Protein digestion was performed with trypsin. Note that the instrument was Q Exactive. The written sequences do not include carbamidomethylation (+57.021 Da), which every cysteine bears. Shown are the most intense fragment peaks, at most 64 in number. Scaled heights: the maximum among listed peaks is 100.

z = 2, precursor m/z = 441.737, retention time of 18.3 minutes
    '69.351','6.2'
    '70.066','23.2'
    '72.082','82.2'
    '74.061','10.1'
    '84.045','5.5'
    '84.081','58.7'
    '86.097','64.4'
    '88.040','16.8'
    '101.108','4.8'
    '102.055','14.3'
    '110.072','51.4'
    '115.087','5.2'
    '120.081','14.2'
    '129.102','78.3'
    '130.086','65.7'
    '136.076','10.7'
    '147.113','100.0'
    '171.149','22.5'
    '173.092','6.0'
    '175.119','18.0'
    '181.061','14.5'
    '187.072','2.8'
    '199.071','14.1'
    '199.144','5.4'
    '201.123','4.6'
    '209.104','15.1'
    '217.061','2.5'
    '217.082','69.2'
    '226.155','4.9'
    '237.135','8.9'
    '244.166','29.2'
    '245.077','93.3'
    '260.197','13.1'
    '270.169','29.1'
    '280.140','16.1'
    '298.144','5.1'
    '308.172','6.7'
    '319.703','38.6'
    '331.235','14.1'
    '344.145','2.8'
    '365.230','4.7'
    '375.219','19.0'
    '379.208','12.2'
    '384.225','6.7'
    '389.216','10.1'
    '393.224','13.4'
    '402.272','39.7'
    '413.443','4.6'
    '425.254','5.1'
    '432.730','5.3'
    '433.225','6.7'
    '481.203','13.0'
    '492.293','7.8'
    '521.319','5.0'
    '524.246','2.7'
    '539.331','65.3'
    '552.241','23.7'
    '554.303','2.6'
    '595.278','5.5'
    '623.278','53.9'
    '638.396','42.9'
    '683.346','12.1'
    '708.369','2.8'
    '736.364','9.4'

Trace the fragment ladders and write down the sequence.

The 2+ precursor at m/z 441.737 corresponds to a neutral mass of 881.459 Da.

y ions, from the C-terminus, starting at water plus a proton (19.018):
y1 147.113: +128.095 = K
y2 260.197: +113.084 = L/I
y3 331.235: +71.038 = A
y4 402.272: +71.037 = A
y5 539.331: +137.059 = H
y6 638.396: +99.065 = V
From the final y ion to the whole peptide (MH+): 244.07 = a gap that may be D + E, or M(+15.99) + P (this step gives no order)

b ladder from the N-terminus, baseline proton = 1.007:
b2 245.077: +244.070 = a gap that may be D + E, or M(+15.99) + P (this step gives no order)
b3 344.145: +99.068 = V
b4 481.203: +137.058 = H
b5 552.241: +71.038 = A
b6 623.278: +71.037 = A
b7 736.364: +113.086 = L/I
Step from the last b ion to MH+ less water: 128.09 = K

So far the sequence reads {244.070}VHAALK, with masses in place of the unread parts. L stands for leucine or isoleucine, which have the same mass.

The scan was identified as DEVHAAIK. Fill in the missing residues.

Gap 244.070 -> DE (244.070)
Its calculated mass is 881.461 Da, and the precursor gives 881.459.

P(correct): 0.99
Matched peaks: y1 (147.11), b2 (245.08), V immonium (72.08), y1-H2O (129.10), a2 (217.08), y1-NH3 (130.09), y5 (539.33), L/I immonium (86.10), K-NH3 immonium (84.08), b6 (623.28), H immonium (110.07), y6 (638.40), y4 (402.27), y6^2 (319.70), y5^2 (270.17), b5 (552.24), y7-H2O^2 (375.22), a1 (88.04), int HAA (280.14), int HA (209.10), E immonium (102.06), y3 (331.24), int HAAI (393.22), y2 (260.20), b4 (481.20), int VHAA (379.21), b7 (736.36), int VH (237.14), int VHA (308.17), y7^2 (384.23), prec-NH3^2 (433.23), E-H2O immonium (84.05), prec-H2O^2 (432.73), K immonium (101.11), a7 (708.37), b3 (344.15), a5 (524.25)